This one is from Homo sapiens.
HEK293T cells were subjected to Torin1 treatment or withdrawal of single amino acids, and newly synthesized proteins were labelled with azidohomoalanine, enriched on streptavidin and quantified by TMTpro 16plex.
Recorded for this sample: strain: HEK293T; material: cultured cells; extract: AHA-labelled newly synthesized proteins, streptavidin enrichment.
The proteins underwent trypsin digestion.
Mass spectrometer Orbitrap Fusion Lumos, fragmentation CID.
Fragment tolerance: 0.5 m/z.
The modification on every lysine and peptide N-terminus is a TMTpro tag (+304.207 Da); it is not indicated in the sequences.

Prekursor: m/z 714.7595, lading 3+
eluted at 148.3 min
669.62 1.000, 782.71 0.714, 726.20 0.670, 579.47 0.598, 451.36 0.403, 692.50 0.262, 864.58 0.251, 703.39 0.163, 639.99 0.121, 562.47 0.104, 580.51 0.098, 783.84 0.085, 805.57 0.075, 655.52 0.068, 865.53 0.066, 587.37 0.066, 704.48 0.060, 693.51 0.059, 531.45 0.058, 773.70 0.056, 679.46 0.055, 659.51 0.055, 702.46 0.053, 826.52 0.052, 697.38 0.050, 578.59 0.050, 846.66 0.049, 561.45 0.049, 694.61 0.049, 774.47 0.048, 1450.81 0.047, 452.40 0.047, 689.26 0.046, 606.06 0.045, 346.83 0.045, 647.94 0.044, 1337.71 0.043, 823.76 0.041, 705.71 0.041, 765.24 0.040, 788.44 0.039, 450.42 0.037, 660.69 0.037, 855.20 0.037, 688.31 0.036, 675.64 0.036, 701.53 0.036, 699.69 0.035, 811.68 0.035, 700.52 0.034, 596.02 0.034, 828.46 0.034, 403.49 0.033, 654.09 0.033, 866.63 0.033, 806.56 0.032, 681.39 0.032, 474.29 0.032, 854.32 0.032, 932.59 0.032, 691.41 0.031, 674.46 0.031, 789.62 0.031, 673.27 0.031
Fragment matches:
- y3²⁺, 346.83
- y1, 451.36
- y1 isotope, 452.40
- b2, 531.45
- y2-H2O, 561.45
- y2-NH3, 562.47
- y2, 579.47
- y2 isotope, 580.51
- b7²⁺, 596.02
- y8²⁺, 639.99
- b8²⁺, 669.62
- y3-H2O, 674.46
- y3, 692.50
- y3 isotope, 693.51
- b9²⁺, 726.20
- b10²⁺, 782.71
- y4, 805.57
- b4, 864.58
- b4 isotope, 865.53
- b8, 1337.71
- b9, 1450.81
Best match: IIWFPDNFLIQK (0.99)
PTMs: only the fixed ones
Chemical formula: C93[13C]14H162N18[15N]4O23
Intensity explained: 71%
Cleavages seen: 7 of 11
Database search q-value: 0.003
Precursor neutral mass: 2141.257 Da
Peptide ends: one end was not made by the enzyme
Order not shown by the fragments: I1-I2, W3-F4, P5-N7